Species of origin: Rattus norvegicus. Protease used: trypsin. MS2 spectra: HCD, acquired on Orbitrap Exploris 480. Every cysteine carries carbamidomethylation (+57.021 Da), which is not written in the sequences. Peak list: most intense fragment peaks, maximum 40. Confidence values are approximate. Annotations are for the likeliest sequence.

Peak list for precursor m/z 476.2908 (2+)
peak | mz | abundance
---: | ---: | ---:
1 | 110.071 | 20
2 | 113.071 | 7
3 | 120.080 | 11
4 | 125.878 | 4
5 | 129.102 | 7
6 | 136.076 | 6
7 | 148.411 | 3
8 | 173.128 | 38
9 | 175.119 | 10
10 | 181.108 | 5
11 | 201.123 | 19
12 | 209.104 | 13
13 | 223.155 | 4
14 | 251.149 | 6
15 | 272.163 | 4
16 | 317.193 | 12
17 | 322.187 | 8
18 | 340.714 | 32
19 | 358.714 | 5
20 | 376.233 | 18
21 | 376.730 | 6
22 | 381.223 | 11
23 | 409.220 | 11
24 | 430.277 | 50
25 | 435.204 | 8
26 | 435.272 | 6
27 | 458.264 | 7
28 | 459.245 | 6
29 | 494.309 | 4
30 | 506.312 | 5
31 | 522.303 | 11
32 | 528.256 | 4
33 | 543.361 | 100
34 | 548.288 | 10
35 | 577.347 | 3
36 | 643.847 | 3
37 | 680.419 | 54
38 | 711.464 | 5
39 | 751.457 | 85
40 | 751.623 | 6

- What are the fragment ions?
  [(175.119, "y1 +R"), (317.193, "y3 +AA"), (430.277, "y4 +L"), (543.361, "y5 +L"), (680.419, "y6 +H"), (340.714, "y6^2"), (751.457, "y7 +A"), (376.233, "y7^2"), (201.123, "b2 +SI"), (272.163, "b3 +A"), (409.220, "b4 +H"), (522.303, "b5 +L"), (173.128, "a2"), (381.223, "a4"), (494.309, "a5"), (181.108, "AH-CO internal"), (209.104, "AH internal"), (223.155, "HL-CO internal"), (251.149, "HL internal"), (322.187, "IAH internal"), (435.272, "IAHL internal"), (110.071, "H immonium")]

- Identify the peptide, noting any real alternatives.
  SIAHLLAAR
Assignment confidence: 0.99

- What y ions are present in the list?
  y1, y3, y4, y5, y6 and y7.